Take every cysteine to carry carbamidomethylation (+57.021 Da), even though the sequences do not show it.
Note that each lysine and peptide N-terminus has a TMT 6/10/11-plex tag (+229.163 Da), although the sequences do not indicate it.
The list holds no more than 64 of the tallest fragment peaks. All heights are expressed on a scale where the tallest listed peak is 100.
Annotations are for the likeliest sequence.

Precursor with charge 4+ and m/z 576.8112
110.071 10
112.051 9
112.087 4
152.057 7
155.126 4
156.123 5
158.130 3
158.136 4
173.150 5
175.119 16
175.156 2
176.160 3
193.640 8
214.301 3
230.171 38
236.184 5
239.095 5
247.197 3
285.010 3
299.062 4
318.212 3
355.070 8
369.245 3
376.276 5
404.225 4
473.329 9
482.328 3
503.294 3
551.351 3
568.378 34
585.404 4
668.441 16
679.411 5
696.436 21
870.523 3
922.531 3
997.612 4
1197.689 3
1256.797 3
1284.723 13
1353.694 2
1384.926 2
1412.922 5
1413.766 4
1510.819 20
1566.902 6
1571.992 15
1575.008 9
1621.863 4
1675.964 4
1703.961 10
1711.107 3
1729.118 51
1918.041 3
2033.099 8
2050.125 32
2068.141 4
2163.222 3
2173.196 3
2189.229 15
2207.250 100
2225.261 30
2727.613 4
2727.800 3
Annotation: 175.119: y1 +R; 404.225: y3 +TQ; 503.294: y4 +V; 997.612: y6 +KH; 1197.689: y8 +AE; 1284.723: y9 +S; 1413.766: y10 +E; 1510.819: y11 +P; 193.640: b1^2 +R; 1621.863: y12-NH3; 482.328: b2-NH3; 568.378: b3-H3PO4; 696.436: b4-H3PO4; 922.531: b6-H3PO4; 1566.902: b10-H3PO4; 1703.961: b11-H3PO4; 110.071: imm H; 112.087: imm R-NH3; 230.171: intact tag
Interpretation: RLS(ph)QPESAEKHVTQR (0.99)
Chemical formula: C89[13C]8H165N28[15N]2O32P | Calculated mass: 2303.2153 Da | Error: +0.2 ppm | Protein match: Apoptotic chromatin condensation inducer in the nucleus (ACIN1, Q9UKV3) | Organism: Homo sapiens | Order taken from the database: L2-Q4, A8-E9, K10-H11, T13-Q14

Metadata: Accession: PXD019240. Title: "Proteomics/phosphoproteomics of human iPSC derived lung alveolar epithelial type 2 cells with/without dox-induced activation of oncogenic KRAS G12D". Sample source (organism): Homo sapiens. Sample conditions: strain: iPSC line with NKX2-1 GFP and SFTPC tdTomato reporters; material: iPSC-derived alveolar epithelial type 2 cells; genotype: doxycycline-inducible KRAS G12D in AAVS1; extract: phosphopeptide enrichment; tmt mix: doxycycline vs vehicle. Digestion enzyme: trypsin. Acquisition instrument: Q Exactive HF-X. Fragment peaks have been charge-reduced to 1+ wherever their charge could be determined.